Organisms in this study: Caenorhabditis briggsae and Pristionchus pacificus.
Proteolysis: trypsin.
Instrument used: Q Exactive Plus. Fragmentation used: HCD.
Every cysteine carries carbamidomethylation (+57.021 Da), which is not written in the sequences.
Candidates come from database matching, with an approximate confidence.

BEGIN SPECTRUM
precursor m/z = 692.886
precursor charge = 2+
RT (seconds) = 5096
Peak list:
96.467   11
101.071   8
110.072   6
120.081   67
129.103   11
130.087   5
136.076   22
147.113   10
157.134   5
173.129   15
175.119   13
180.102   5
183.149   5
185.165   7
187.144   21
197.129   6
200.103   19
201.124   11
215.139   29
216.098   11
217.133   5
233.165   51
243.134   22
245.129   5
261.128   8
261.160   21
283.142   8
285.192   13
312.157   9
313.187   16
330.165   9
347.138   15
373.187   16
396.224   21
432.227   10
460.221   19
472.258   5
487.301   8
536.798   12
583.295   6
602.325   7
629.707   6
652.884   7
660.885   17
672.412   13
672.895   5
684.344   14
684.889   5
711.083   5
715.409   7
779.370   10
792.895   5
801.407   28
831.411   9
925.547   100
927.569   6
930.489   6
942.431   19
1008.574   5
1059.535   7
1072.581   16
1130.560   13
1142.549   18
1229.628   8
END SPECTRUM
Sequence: AGALM[Oxidation]PLLDLAQR
Confidence: confident
Modified residues: oxidation on M5 | Share of listed intensity explained: 32% | Bonds covered: 7 of 12 | Protein: tRNA (guanine(10)-N(2))-methyltransferase TRMT11 (WBGene00090021, A0A2A6BG16) | Location: 89-101 | Protein's organism: Pristionchus pacificus | Residues the ladder does not order: A1-A3, P6-L7, L10-Q12
Peak labels: y1 +R 175.119, y4 +LAQ 487.301, y5 +D 602.325, y6 +L 715.409, y8 +PL 925.547, y9 +M[Oxidation] 1072.581, y9++ 536.798, b3 +AGA 200.103, b4 +L 313.187, b5 +M[Oxidation] 460.221, b5-CH4SO 396.224, a2 101.071, a4 285.192, a5 432.227, parent-CH4SO++ 660.885